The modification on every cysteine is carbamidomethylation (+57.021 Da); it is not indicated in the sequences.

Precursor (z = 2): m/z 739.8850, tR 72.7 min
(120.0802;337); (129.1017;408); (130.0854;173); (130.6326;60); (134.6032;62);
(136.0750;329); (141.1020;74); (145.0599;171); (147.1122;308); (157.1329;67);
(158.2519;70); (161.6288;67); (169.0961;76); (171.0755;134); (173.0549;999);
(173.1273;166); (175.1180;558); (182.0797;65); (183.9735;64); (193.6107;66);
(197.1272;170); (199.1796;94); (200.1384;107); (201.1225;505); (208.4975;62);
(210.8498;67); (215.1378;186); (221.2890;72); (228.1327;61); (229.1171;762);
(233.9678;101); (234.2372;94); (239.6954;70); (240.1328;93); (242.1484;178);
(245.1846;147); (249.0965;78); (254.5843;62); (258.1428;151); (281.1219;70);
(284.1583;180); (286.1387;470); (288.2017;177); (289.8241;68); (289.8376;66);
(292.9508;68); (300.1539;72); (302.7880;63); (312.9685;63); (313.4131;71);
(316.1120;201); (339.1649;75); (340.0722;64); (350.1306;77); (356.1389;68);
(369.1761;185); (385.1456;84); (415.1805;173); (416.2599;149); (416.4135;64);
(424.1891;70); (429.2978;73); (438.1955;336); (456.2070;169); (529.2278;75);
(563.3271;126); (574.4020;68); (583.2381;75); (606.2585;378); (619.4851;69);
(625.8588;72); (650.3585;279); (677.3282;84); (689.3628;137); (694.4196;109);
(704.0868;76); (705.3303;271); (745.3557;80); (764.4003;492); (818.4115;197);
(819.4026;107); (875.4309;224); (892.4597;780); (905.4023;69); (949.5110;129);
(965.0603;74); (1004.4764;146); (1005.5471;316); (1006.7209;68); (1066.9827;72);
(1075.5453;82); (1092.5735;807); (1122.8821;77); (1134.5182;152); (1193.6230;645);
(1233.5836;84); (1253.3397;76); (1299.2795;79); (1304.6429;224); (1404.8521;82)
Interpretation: [Carbamyl]-EITSLQNSFQLR
Match probability: 99%
Could also be: none close
Modifications: carbamylation on the N-terminus; Precursor mass error: +2.0 ppm; Explained intensity: 49%; Cleavages seen: 11 of 11; From protein: Sarcolemmal membrane-associated protein (SLMAP, Q14BN4); Residues: 629-640; Precursor neutral mass: 1477.755 Da; Residues the ladder does not order: none
Fragment ions: 173.0549 (b1), 1092.5735 (y9), 892.4597 (y7), 1193.6230 (y10), 175.1180 (y1), 201.1225 (int SL), 764.4003 (y6), 286.1387 (b2), 120.0802 (immonium F), 1005.5471 (y8), 650.3585 (y5), 875.4309 (y7-NH3), 1304.6429 (b11), 215.1378 (int IT), 369.1761 (b3-H2O), 242.1484 (int LQ), 288.2017 (y2), 145.0599 (a1), 197.1272 (int IT-H2O), 456.2070 (b4-H2O), 173.1273 (int SL-CO), 258.1428 (a2), 416.2599 (y3), 563.3271 (y4), 1075.5453 (y9-NH3)

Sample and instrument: The sample is from Homo sapiens. Recorded for this sample: clinical group: histologically normal; time: adult; material: heart; extract: basic reversed-phase peptide fractionation; method: basic reversed-phase fractionation, LTQ Orbitrap Elite; fraction: 20. The enzyme used for digestion was trypsin. The data were collected using HCD fragmentation.